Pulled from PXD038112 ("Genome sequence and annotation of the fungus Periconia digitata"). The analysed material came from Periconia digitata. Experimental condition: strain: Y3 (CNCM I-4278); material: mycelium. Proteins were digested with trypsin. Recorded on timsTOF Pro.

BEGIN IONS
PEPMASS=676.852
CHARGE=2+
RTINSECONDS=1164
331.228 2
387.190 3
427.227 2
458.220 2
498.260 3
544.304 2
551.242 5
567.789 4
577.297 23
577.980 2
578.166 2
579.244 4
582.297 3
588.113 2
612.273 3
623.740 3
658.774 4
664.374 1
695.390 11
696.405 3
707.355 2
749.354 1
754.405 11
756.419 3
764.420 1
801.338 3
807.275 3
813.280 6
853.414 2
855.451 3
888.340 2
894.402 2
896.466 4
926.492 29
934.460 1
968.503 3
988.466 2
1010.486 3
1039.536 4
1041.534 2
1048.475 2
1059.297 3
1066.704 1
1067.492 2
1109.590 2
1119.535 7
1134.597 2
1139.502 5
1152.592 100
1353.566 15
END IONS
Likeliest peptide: TVPEATPNPDALK - 0.45 / none of these - 0.55
Neutral mass: 1351.689 Da
Ion assignments: 331.228 [y(3)] | 427.227 [b(4)] | 498.260 [b(5)] | 567.789 [y(11)-H2O(2+)] | 754.405 [y(7)] | 855.451 [y(8)] | 926.492 [y(9)] | 1134.597 [y(11)-H2O] | 1152.592 [y(11)]